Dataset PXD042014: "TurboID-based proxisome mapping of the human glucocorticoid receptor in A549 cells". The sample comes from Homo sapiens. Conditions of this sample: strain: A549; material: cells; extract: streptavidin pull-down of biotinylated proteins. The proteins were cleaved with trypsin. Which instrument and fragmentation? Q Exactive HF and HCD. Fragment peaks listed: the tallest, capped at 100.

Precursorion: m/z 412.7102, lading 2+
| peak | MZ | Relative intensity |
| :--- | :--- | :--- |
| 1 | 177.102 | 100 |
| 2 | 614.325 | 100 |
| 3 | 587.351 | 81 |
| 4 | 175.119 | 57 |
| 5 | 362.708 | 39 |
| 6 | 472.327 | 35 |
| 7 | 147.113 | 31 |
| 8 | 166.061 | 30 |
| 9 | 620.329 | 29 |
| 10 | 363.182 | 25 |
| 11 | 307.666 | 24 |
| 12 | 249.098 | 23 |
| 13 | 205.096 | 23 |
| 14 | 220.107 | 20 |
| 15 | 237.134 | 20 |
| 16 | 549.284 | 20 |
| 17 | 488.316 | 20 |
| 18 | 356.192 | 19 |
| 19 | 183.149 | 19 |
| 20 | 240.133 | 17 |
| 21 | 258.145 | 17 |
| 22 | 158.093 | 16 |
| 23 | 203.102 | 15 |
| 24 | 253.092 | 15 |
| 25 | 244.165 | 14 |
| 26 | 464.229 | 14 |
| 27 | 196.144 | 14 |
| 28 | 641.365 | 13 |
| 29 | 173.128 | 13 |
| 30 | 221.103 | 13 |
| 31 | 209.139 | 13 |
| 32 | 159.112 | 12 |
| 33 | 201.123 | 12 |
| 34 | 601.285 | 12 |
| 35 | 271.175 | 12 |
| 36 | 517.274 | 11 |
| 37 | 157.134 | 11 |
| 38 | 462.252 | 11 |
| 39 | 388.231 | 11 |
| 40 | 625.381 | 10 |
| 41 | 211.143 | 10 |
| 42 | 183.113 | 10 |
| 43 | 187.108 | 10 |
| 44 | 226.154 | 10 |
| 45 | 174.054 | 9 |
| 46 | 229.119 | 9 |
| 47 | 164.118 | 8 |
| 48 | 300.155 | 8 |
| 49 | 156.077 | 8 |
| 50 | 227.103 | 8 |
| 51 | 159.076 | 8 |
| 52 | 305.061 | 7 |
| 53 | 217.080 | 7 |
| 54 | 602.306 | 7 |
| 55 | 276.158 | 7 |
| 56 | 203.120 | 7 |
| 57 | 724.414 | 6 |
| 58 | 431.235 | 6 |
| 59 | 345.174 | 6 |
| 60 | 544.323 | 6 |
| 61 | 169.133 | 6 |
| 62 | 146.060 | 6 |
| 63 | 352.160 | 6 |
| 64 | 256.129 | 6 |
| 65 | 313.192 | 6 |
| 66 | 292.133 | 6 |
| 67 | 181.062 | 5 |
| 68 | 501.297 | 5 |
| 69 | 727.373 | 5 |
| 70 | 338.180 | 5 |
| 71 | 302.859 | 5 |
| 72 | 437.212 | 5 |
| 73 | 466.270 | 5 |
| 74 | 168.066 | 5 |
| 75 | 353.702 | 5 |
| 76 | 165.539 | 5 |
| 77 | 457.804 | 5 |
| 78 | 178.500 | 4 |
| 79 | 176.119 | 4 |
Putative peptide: GFASVSEK - 0.99
Elemental formula: C36H57N9O13
Share of listed intensity explained: 22%
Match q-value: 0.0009
Protein match: Dynein axonemal assembly factor 10 (DNAAF10, Q96MX6)
Taxon: Homo sapiens
Assignments: y1 147.113, a2 177.102, b2 205.096, y2-H2O 258.145, y2 276.158, y3-H2O 345.174, y3 363.182, y4 462.252, y5 549.284, y6-H2O 602.306, y6 620.329